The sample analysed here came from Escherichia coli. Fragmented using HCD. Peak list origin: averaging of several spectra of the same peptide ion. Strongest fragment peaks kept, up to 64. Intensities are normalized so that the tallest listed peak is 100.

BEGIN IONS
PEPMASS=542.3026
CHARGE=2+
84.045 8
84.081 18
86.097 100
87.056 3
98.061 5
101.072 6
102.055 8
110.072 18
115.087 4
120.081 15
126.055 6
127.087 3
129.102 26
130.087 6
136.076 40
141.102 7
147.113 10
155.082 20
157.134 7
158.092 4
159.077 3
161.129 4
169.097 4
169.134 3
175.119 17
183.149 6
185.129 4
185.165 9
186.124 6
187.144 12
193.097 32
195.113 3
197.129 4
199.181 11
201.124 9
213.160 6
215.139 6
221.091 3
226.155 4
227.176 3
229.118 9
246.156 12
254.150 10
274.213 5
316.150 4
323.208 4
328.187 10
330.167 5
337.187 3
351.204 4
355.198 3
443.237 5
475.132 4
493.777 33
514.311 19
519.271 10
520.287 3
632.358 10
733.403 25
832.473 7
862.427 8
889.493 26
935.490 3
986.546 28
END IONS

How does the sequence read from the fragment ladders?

The neutral mass calculated from the precursor m/z 542.3026 and charge 2+ is 1082.591 Da.

y series, read from the C-terminus, beginning at water plus a proton (19.018):
y1 175.119: +156.101 = R
y ion 519.271: +344.152 = an unresolved gap
y ion 632.358: +113.087 = L/I
y ion 733.403: +101.045 = T
y ion 832.473: +99.070 = V
y ion 889.493: +57.020 = G
y ion 986.546: +97.053 = P
The gap from the last y ion to the whole peptide (MH+) is 97.05, which corresponds to P

b-ion series, N-terminus onward, starting at 1.007 (a proton):
b2 195.113: +194.106 = perhaps P + P
b ion 351.204: +156.091 = a gap consistent with R, or G + V

These steps get as far as PPGVTL{344.152}R, leaving the gaps open. Read L as L or I.

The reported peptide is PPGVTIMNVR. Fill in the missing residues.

The gap of 344.152 is MNV, calculated 344.152.
Peptide mass: 1082.591 Da (calculated).

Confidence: 0.99
Annotated peaks: {"86.097": "immonium L/I", "87.056": "immonium N", "158.092": "y(1)-NH3", "175.119": "y(1)", "195.113": "b(2)", "254.150": "int(PGV)", "323.208": "a(4)", "351.204": "b(4)", "355.198": "int(PGVT)", "493.777": "y(9)++", "519.271": "y(4)", "632.358": "y(5)", "733.403": "y(6)", "832.473": "y(7)", "889.493": "y(8)", "986.546": "y(9)"}